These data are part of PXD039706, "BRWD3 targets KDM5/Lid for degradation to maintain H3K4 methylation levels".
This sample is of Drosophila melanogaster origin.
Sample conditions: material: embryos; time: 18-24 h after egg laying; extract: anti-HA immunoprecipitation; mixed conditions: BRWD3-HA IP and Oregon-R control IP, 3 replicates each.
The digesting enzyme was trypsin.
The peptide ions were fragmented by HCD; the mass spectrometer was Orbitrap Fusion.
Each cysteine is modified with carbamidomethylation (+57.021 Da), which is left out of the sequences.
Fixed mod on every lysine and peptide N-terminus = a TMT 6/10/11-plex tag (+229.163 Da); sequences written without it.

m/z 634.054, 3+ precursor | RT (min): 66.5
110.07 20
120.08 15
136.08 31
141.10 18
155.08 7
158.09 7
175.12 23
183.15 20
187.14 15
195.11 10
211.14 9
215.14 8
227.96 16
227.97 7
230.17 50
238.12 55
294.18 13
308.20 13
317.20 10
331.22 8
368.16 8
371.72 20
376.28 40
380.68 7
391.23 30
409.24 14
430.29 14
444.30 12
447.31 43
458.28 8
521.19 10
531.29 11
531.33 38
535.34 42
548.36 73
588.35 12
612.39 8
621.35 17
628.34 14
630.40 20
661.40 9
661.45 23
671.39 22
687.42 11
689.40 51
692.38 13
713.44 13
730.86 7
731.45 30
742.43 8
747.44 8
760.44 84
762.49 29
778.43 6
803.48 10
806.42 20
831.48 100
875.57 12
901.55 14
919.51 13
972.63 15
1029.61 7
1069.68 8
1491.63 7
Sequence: SITGTAAPPLTLTAK (confidence 0.99)
Theoretical neutral mass: 1899.1447 Da
Explained intensity: 60%
Bonds covered: 14 of 14
Residues the ladder does not order: none
Identified fragments: y1 (376.28), y2 (447.31), y3 (548.36), y4 (661.45), y5 (762.49), y6 (875.57), y7 (972.63), y8 (1069.68), y8(2+) (535.34), b1 (317.20), b2 (430.29), b3 (531.33), b4 (588.35), b5 (689.40), b6 (760.44), b7 (831.48), b5-H2O (671.39), b6-H2O (742.43), a5 (661.40), a7 (803.48), int(PL-CO) (183.15), int(IT-CO) (187.14), int(PP) (195.11), int(PL) (211.14), int(IT) (215.14), int(PPL) (308.20), int(PPLT) (409.24), intact tag (230.17)